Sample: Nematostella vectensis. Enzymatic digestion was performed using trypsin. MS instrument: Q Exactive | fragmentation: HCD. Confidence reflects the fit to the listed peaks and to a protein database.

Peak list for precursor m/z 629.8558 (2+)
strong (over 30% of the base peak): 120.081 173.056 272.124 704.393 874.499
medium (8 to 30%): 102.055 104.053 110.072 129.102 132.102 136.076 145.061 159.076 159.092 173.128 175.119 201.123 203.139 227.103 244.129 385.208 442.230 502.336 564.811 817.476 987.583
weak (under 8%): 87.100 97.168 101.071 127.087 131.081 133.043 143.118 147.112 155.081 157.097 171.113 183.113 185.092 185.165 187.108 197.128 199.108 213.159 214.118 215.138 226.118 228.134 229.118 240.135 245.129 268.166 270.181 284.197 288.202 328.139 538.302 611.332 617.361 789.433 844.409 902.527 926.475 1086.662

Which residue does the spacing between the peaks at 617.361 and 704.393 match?
Gap of 87.032 observed, consistent with residue mass 87.032 for serine (S).

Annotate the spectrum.
y1 +R at 175.119, y2 +I at 288.202, y4 +TL at 502.336, y5 +D at 617.361, y6 +S at 704.393, y7 +I at 817.476, y8 +G at 874.499, y9 +L at 987.583, b1 +[+43.0058]-E at 173.056, b2 +V at 272.124, b3 +L at 385.208, b4 +G at 442.230, a1 at 145.061, a2 at 244.129, int. LG-CO at 143.118, int. LG at 171.113, int. IS-CO at 173.128, int. IS-H2O at 183.113, int. VL-CO at 185.165, int. TL-H2O at 197.128, int. IS at 201.123, int. VL at 213.159, int. TL at 215.138, int. VLG at 270.181, int. LGI at 284.197, E immonium at 102.055

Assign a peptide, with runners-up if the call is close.
[+43.0058]-EVLGISDTLIR 0.90

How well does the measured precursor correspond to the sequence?
The mass error is +3.3 ppm, as the calculated m/z is 629.8537.